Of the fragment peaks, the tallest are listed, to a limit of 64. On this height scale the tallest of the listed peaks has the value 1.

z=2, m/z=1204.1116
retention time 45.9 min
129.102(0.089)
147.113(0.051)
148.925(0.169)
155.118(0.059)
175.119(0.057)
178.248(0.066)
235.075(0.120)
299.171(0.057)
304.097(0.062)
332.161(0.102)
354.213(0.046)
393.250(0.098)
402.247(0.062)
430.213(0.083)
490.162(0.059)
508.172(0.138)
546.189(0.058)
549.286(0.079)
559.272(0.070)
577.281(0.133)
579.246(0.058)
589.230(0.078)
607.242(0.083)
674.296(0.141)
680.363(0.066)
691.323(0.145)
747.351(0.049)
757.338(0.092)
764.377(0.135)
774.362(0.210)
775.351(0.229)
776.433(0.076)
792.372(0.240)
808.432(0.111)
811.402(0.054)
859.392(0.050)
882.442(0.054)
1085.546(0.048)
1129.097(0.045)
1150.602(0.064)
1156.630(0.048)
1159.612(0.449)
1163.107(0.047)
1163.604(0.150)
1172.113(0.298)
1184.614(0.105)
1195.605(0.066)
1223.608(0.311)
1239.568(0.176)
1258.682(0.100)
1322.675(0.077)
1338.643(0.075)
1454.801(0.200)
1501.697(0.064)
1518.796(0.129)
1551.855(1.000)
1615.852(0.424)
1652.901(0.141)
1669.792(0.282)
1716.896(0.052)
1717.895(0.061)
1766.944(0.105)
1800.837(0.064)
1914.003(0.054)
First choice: [+26.0157]-KGSMFNTPPVVPIYTAM[+15.9949]ENLR (prob. 0.55)
Neutral mass: 2406.209 Da
Fragment matches:
b(1): 155.118
y(1): 175.119
b(3): 299.171
int(PPVV): 393.250
y(3): 402.247
b(4): 430.213
a(5): 549.286
b(5)-H2O: 559.272
b(5): 577.281
b(6)-NH3: 674.296
b(6): 691.323
a(7): 764.377
b(7)-H2O: 774.362
b(7)-NH3: 775.351
y(14)-CH4SO++: 776.433
b(7): 792.372
y(14)++: 808.432
b(10): 1085.546
y(10)-CH4SO: 1159.612
parent-CH4SO++: 1172.113
b(11): 1184.614
parent-NH3++: 1195.605
y(10): 1223.608
y(11)-CH4SO: 1258.682
y(11): 1322.675
y(13)-CH4SO: 1454.801
y(13): 1518.796
y(14)-CH4SO: 1551.855
y(14): 1615.852
y(15)-CH4SO: 1652.901
y(15): 1716.896
y(15) M+1: 1717.895
y(16)-CH4SO: 1766.944
y(17)-CH4SO: 1914.003

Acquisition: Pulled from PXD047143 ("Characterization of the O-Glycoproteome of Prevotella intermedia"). The biological source of the sample is Prevotella intermedia ATCC 25611 = DSM 20706. Sample conditions: strain: ATCC 25611. Protein digestion was performed with trypsin. The mass spectrometer was Orbitrap Fusion Lumos.